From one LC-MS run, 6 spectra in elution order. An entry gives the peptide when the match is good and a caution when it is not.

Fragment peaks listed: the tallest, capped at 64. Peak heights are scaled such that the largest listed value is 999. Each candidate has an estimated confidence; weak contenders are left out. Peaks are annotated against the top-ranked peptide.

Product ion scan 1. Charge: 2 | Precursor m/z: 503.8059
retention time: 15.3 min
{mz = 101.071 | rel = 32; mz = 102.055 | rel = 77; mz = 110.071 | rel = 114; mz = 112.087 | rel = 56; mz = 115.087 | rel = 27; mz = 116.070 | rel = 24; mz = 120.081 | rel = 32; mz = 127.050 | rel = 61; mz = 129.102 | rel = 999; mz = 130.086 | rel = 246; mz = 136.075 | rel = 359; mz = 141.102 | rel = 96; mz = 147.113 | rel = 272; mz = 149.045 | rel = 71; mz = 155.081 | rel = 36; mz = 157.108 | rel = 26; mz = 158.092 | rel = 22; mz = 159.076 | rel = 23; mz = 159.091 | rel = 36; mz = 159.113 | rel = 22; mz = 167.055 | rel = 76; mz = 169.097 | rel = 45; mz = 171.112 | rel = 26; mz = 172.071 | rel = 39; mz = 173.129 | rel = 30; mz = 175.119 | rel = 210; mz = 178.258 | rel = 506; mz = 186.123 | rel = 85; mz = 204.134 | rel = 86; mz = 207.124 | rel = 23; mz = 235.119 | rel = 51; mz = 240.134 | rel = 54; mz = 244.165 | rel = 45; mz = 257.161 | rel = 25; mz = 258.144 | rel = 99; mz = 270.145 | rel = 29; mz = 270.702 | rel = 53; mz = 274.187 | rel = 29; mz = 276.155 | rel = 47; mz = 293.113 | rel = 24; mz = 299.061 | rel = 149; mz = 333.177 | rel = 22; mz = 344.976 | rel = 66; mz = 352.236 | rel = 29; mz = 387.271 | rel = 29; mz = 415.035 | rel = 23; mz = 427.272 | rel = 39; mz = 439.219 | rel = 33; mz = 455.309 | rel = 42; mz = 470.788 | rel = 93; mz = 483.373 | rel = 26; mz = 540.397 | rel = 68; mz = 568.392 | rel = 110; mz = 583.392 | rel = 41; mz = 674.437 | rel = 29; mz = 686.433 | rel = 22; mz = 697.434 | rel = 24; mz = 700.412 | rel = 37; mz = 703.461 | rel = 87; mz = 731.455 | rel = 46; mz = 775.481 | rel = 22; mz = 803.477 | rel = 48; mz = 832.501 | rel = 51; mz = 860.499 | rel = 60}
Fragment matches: 129.102 -> y1-18; 136.075 -> Imm-Y; 147.113 -> y1; 130.086 -> y1-17; 568.392 -> b4; 258.144 -> y2-18; 703.461 -> a5; 102.055 -> Imm-E; 540.397 -> a4; 860.499 -> b6; 112.087 -> Imm-R-17; 832.501 -> a6; 276.155 -> y2; 731.455 -> b5; 455.309 -> b3; 439.219 -> y3
First choice: RK[Carbamidomethyl]LIYEK
Conf.: 35%
Lower-ranked matches: nothing close
Precursor neutral mass: 1005.597 Da

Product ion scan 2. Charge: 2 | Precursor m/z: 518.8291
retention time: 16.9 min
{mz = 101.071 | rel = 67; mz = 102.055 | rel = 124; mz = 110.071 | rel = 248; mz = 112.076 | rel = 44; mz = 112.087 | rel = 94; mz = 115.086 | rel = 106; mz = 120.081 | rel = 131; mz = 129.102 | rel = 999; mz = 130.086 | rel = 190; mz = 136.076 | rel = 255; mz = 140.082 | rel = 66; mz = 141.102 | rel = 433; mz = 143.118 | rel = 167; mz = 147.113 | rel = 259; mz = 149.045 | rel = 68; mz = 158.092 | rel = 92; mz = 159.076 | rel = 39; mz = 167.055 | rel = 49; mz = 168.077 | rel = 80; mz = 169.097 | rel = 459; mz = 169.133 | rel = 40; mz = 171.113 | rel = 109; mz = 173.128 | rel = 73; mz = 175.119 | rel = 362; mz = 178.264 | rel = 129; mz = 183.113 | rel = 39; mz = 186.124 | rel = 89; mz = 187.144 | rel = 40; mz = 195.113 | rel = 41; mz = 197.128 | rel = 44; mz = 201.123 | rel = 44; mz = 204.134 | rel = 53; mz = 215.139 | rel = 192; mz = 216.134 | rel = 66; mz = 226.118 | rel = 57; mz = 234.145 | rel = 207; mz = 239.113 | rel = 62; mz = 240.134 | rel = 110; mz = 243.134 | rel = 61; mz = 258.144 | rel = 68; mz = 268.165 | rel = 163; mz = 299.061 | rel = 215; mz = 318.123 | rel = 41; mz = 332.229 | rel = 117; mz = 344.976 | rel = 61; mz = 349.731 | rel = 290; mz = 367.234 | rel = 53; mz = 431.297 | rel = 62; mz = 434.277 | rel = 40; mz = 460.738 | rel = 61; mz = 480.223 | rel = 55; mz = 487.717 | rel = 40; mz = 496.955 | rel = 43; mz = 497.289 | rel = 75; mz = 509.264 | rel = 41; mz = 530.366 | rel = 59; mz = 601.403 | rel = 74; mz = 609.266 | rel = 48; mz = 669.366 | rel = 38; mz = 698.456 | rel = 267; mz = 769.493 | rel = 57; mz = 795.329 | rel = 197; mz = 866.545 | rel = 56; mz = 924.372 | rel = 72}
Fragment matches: 129.102 -> y1-18; 349.731 -> y6^2+; 698.456 -> y6; 147.113 -> y1; 130.086 -> y1-17; 143.118 -> a2; 268.165 -> b3; 332.229 -> y2; 240.134 -> APA internal; 171.113 -> b2; 601.403 -> y5; 431.297 -> y3; 530.366 -> y4; 769.493 -> y7; 866.545 -> y8; 367.234 -> PAVV internal
First choice: VAPAPAVVK[Carbamidomethyl]K
Conf.: 75%
Lower-ranked matches: nothing close
Precursor neutral mass: 1035.644 Da

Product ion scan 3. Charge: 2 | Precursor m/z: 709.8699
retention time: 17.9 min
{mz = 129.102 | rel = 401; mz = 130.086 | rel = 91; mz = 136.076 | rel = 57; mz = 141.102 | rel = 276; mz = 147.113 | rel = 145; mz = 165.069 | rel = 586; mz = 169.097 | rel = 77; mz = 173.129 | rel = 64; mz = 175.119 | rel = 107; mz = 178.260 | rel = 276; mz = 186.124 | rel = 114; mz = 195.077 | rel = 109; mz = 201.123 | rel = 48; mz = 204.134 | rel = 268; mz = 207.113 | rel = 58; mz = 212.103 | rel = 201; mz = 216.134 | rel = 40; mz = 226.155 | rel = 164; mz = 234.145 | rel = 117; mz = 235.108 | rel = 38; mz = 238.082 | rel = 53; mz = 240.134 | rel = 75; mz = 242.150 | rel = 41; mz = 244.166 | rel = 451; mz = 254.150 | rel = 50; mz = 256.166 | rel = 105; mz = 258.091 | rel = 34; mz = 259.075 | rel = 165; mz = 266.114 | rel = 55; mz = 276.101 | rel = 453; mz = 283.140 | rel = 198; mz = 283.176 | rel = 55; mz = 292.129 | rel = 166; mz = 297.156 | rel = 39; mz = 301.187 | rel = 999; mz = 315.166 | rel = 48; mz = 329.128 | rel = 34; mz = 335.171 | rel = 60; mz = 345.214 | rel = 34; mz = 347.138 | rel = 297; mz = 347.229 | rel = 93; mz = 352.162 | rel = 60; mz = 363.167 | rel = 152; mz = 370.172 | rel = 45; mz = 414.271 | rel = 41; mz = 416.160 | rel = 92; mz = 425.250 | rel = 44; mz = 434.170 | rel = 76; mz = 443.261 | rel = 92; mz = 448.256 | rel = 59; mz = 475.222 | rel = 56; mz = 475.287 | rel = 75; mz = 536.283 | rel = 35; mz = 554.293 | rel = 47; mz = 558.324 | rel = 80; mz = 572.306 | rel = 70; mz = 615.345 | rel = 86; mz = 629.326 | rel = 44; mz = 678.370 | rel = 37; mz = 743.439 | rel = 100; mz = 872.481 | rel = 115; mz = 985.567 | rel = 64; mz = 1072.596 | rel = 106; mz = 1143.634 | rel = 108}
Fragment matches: no ion series assigned
First choice: no reliable match
Precursor neutral mass: 1417.725 Da

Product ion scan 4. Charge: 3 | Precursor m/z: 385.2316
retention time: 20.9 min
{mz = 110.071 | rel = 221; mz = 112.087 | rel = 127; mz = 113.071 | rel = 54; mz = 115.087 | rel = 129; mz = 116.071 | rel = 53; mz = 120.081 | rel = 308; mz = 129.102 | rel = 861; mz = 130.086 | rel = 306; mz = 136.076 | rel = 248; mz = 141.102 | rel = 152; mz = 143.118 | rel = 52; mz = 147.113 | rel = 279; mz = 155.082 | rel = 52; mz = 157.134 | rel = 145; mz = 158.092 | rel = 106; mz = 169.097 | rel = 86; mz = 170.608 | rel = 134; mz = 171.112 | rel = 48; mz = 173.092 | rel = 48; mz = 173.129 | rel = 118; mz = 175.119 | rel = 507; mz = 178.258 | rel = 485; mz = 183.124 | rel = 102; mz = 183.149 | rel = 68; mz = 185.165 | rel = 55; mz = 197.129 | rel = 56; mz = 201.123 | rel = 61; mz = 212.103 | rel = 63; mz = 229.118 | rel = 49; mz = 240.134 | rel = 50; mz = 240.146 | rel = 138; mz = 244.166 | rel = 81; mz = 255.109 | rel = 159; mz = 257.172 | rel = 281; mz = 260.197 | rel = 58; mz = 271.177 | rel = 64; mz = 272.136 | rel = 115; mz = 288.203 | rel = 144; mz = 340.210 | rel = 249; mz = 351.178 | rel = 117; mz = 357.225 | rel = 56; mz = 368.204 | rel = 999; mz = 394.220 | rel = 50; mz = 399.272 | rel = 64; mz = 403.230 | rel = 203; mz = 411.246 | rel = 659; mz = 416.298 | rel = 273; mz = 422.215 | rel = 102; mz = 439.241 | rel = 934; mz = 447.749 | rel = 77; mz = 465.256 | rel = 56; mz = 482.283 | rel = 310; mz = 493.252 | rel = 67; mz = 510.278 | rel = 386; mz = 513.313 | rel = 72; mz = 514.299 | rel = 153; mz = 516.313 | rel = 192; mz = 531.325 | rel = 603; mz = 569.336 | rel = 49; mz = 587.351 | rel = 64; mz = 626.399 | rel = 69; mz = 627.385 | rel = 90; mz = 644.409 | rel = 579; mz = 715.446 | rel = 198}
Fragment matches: 368.204 -> b3; 439.241 -> b4; 129.102 -> y1-18; 411.246 -> a4; 531.325 -> y4; 644.409 -> y5; 510.278 -> b5; 482.283 -> a5; 130.086 -> y1-17; 147.113 -> y1; 416.298 -> y3; 340.210 -> a3; 715.446 -> y6; 514.299 -> y4-17; 240.146 -> b2; 112.087 -> Imm-R-17; 351.178 -> b3-17; 272.136 -> DR internal; 183.124 -> b1; 422.215 -> b4-17; 627.385 -> y5-17; 447.749 -> b8^2+; 513.313 -> y4-18; 626.399 -> y5-18; 493.252 -> b5-17; 399.272 -> y3-17; 201.123 -> LD-28 internal; 260.197 -> y2; 229.118 -> LD internal
First choice: [Delta:H(2)C(2)]-RGQAALDRLK
Conf.: 90%
Lower-ranked matches: nothing close
Precursor mass error: +0.2 ppm
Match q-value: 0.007
Precursor neutral mass: 1152.673 Da

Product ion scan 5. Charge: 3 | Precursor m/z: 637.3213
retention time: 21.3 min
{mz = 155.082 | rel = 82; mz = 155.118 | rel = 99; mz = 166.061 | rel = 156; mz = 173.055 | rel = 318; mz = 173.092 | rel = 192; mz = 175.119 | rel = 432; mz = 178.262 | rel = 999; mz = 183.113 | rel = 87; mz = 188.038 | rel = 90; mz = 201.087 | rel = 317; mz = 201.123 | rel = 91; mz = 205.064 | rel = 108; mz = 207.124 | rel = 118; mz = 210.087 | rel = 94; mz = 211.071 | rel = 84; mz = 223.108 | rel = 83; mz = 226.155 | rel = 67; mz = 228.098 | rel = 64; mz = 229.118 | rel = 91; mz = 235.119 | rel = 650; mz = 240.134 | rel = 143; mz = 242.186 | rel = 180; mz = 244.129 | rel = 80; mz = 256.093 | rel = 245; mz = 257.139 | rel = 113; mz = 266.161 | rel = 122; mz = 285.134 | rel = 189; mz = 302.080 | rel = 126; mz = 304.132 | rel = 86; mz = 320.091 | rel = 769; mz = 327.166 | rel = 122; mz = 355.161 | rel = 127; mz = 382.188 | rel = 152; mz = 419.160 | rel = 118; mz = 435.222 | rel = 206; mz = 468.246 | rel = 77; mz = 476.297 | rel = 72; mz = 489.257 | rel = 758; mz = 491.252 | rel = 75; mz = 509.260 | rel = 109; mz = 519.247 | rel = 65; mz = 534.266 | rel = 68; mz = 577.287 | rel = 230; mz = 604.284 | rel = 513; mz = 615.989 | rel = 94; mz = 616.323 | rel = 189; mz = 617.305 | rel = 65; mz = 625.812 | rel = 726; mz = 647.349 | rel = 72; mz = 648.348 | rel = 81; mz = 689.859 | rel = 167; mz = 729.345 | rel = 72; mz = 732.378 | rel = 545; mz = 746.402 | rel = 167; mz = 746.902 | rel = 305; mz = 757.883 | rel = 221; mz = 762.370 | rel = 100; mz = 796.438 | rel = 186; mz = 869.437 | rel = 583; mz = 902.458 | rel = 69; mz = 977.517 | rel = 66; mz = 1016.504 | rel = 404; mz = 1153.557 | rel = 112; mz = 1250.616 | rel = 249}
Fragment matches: 320.091 -> b3; 489.257 -> y3; 625.812 -> y9^2+; 235.119 -> PH internal; 869.437 -> y6; 732.378 -> y5; 604.284 -> y4; 175.119 -> y1; 1016.504 -> y7; 173.055 -> b2; 1250.616 -> y9; 256.093 -> b3-64; 577.287 -> y8^2+; 435.222 -> y6^2+; 285.134 -> HF internal; 616.323 -> p-64^3+ isotope; 242.186 -> LK internal; 746.402 -> y11^2+; 689.859 -> y10^2+; 382.188 -> PHF internal; 355.161 -> b4-64; 302.080 -> b3-18; 266.161 -> HK internal; 419.160 -> b4; 207.124 -> PH-28 internal; 257.139 -> HF-28 internal; 1153.557 -> y8; 205.064 -> GM[Oxidation] internal; 762.370 -> PHFHKD internal; 615.989 -> p-64^3+; 304.132 -> GM[Oxidation]V internal; 244.129 -> KD internal; 468.246 -> b5-64; 476.297 -> LKPH internal; 226.155 -> KP internal; 977.517 -> b9-64; 617.305 -> y9-17^2+; 519.247 -> PHFH internal
First choice: N[Deamidated]GM[Oxidation]VLKPHFHKDWQR
Conf.: 98%
Lower-ranked matches: nothing close
Precursor mass error: +0.2 ppm
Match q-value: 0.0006
Precursor neutral mass: 1908.942 Da

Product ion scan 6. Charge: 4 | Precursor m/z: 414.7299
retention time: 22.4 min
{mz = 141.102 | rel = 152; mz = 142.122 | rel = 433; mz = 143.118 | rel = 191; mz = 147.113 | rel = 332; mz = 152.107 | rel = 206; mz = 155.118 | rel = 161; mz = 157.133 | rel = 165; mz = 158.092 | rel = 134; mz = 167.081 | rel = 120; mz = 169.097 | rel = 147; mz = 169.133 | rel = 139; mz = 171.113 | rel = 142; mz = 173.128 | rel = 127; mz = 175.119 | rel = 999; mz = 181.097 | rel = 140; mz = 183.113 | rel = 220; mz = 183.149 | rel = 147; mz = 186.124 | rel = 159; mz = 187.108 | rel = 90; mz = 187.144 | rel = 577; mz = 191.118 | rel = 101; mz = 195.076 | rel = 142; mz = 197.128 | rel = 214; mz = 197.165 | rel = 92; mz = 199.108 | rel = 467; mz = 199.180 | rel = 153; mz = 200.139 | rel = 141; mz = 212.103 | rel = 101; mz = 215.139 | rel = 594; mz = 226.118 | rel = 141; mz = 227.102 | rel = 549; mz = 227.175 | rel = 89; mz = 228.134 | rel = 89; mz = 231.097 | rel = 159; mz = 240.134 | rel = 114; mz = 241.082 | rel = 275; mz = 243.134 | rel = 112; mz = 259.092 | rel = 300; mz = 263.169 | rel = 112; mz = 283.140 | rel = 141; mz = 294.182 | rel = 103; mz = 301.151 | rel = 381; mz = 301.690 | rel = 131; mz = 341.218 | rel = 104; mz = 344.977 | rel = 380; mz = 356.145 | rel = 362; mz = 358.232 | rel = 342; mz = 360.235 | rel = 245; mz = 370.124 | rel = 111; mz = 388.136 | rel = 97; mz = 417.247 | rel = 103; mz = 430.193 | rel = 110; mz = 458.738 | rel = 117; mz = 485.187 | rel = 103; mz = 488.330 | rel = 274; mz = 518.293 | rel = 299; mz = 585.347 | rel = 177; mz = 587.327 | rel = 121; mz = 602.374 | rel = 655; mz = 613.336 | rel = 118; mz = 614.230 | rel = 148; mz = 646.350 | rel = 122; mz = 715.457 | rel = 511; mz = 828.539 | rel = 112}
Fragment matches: 175.119 -> y1; 602.374 -> y4; 215.139 -> b2; 187.144 -> a2; 715.457 -> y5; 356.145 -> PEE internal; 358.232 -> y5^2+; 488.330 -> y3; 360.235 -> y2; 197.128 -> b2-18; 585.347 -> y4-17; 614.230 -> PEEEE internal; 158.092 -> y1-17; 301.690 -> y4^2+; 828.539 -> y6; 370.124 -> EEE-18 internal; 341.218 -> ILN internal; 294.182 -> b3-18; 485.187 -> PEEE internal; 388.136 -> EEE internal
First choice: LTPEEEEILNKK[Carbamidomethyl]R
Conf.: 75%
Lower-ranked matches: nothing close
Precursor neutral mass: 1654.890 Da

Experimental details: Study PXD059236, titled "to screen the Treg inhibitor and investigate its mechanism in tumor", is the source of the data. The sample originates from Homo sapiens. Conditions of this sample: strain: HEK293T expressing RUNX1-Clu-Myc; genotype: overexpression of RUNX1-Clu-Myc; treatment: MG132 then Lanatoside C; dose: MG132 5 µM; time: MG132 1 h, then Lanatoside C 6 h. Proteins were cut into peptides with trypsin. Spectra from Orbitrap Fusion Lumos, fragmentation method HCD.